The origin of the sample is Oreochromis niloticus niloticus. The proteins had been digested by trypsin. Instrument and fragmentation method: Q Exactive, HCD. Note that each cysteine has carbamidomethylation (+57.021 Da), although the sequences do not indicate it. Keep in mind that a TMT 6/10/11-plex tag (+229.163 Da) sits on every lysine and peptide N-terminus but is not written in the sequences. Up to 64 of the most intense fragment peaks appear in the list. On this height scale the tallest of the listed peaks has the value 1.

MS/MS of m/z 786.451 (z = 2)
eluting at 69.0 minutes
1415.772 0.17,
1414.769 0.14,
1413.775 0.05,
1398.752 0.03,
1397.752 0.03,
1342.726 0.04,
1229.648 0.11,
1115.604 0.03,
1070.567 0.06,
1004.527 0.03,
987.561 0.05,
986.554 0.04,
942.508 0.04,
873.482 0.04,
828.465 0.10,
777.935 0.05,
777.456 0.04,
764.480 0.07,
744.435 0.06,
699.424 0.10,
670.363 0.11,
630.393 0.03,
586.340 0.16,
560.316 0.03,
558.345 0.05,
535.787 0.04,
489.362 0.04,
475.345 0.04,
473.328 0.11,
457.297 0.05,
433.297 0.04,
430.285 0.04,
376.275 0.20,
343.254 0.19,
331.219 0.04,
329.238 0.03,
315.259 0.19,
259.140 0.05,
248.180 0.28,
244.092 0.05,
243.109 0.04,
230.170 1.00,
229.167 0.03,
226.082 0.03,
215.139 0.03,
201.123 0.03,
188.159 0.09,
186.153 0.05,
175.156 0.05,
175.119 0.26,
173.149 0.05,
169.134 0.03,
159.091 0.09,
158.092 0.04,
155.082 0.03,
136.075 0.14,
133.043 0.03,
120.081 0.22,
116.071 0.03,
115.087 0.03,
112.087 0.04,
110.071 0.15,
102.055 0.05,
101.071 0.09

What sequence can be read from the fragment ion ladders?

The precursor appears at m/z 786.451 with charge 2+; its neutral mass is 1570.887 Da.

y ions, from the C-terminus, starting at water plus a proton (19.018):
y1 175.119: +156.101 = R
y(n) 630.393: +455.274 = a gap, not read here
y(n) 744.435: +114.042 = N
y(n) 873.482: +129.047 = E
y(n) 986.554: +113.072 = L/I
y(n) 1115.604: +129.050 = E
y(n) 1229.648: +114.044 = N
Mass difference, last y ion to MH+: 342.25 = L/I with the terminal +229.16

Reading from the N-terminal end, the b series starts at a proton (1.007):
b1 343.254: +342.247 = L/I with the terminal +229.16
b2 457.297: +114.043 = N
b3 586.340: +129.043 = E
b4 699.424: +113.084 = L/I
b5 828.465: +129.041 = E
b6 942.508: +114.043 = N
b7 1070.567: +128.059 = Q

Between the cleavages of b 1070.567 and y 175.119, by the precursor mass: 327.22 = a gap, not read here

Putting the steps together: LNELENQ(327.22 Da)R. This is not a full sequence. I and L are not distinguished.

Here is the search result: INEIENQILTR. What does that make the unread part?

327.22 Da is ILT, whose residues add up to 327.216.
Its calculated mass is 1570.888 Da, and the precursor gives 1570.887.

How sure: almost certain, 99%
Peak assignments: 101.071 [Q immonium] | 102.055 [E immonium] | 112.087 [R-NH3 immonium] | 158.092 [y1-NH3] | 175.119 [y1] | 230.170 [cleaved tag] | 259.140 [y2-NH3] | 315.259 [a1] | 343.254 [b1] | 457.297 [b2] | 558.345 [a3] | 586.340 [b3] | 630.393 [y5] | 699.424 [b4] | 744.435 [y6] | 777.935 [prec-NH3^2] | 828.465 [b5] | 873.482 [y7] | 942.508 [b6] | 986.554 [y8] | 987.561 [y8+i] | 1070.567 [b7] | 1115.604 [y9] | 1229.648 [y10]